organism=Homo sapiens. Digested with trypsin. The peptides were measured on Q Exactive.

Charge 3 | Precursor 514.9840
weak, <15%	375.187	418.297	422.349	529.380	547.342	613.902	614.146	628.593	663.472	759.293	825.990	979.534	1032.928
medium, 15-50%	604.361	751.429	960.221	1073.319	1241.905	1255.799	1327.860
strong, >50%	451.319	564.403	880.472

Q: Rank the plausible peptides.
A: [+304.2071]-IEGFEVLK[+304.2071]
Confidence: almost certain

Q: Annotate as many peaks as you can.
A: 451.319 is y1, 564.403 is y2, 663.472 is y3, 418.297 is b1, 547.342 is b2, 604.361 is b3, 751.429 is b4, 880.472 is b5, 979.534 is b6

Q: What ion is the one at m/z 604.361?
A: m/z 604.361, ion b3, the first 3 residues (IEG), charge 1+.

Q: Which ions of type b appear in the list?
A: b1, b2, b3, b4, b5 and b6.